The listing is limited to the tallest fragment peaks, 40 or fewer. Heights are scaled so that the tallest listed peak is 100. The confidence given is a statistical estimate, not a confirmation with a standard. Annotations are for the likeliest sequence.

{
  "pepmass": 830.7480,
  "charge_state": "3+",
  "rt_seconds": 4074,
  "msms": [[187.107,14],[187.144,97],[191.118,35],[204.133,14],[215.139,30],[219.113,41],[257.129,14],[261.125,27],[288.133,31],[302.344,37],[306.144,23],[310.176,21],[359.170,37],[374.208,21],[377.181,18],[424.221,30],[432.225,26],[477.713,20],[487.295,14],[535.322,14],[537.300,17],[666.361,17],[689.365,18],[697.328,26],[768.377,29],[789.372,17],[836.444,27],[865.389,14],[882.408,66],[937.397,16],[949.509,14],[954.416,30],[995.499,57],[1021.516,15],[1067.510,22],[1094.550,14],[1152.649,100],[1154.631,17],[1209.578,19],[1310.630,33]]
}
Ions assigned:
187.144 a2
215.139 b2
261.125 int LM[+15.9949]
310.176 y2
374.208 int LM[+15.9949]I
424.221 y3
487.295 int LM[+15.9949]IL
537.300 y4
697.328 y5
768.377 y6
789.372 b7-H2O
865.389 y7-NH3
882.408 y7
937.397 b8-NH3
954.416 b8
995.499 y8
1067.510 b9
1094.550 y9
1209.578 y10
1310.630 y11
What it could be: {"TLNSDYLM[+15.9949]ILTDVLNAC[+57.0215]INYK": 0.99}
Calculated monoisotopic mass: 2489.2182 Da
Error: +1.6 ppm
Intensity explained: 53%
Cleavages seen: 13 of 20
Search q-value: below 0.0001
Observed mass: 2489.222 Da

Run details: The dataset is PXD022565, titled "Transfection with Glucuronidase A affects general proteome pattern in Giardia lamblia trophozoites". Species: Giardia duodenalis assemblage B. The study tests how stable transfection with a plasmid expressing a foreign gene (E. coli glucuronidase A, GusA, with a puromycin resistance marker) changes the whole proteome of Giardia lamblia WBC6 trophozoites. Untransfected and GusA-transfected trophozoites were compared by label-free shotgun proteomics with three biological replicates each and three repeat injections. Experimental condition: strain: WBC6; material: trophozoites; genotype: wild type (untransfected); medium: modified TYI-S-33. The proteins underwent trypsin digestion. Peptides were fragmented with HCD and the spectra were recorded on Q Exactive HF.